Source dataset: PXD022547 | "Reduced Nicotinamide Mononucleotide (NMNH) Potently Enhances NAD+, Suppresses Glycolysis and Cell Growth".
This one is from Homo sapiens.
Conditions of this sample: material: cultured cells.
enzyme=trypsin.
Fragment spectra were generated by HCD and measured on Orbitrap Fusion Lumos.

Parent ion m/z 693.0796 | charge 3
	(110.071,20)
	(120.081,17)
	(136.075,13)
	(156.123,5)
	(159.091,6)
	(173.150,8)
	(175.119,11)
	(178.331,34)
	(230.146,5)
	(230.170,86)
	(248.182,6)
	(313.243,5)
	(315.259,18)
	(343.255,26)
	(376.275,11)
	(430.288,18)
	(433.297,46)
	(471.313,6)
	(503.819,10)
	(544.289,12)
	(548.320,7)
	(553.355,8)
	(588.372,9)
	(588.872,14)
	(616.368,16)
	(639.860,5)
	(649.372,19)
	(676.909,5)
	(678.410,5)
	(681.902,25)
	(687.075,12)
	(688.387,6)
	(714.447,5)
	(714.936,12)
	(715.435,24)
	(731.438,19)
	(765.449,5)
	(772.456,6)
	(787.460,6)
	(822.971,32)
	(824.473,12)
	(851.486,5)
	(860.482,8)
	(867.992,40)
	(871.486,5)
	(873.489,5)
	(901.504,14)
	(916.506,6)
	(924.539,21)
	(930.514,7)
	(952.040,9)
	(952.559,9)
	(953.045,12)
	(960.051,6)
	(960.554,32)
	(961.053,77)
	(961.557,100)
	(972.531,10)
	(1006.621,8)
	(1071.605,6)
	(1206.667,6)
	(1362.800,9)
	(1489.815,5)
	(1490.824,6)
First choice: [+229.1629]-ISWVGEAVK[+229.1629]TDGK[+229.1629] (confidence 0.99)
Chemical formula: C86[13C]12H160N19[15N]3O26
Calculated mass: 2076.2188 Da
Error: -0.9 ppm
Intensity explained: 52%
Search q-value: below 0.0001
Source protein: DNA (cytosine-5)-methyltransferase 1 (DNMT1, P26358)
Residues: 731-743
Observed mass: 2076.217 Da
Fragment assignments: W immonium (159.09), cleaved tag (230.17), a1 (315.26), b1 (343.26), y1 (376.28), b2 (430.29), y2 (433.30), y5²⁺ (503.82), y3 (548.32), y6²⁺ (553.36), a3 (588.37), y7²⁺ (588.87), b3 (616.37), y4 (649.37), y9²⁺ (681.90), prec-H2O³⁺ (687.08), b9²⁺ (714.94), b4 (715.44), y10²⁺ (731.44), b10²⁺ (765.45), b5 (772.46), b11²⁺ (822.97), y11²⁺ (824.47), b12²⁺ (851.49), y12²⁺ (867.99), b6 (901.50), b7 (972.53), y5 (1006.62), b8 (1071.61), y9 (1362.80)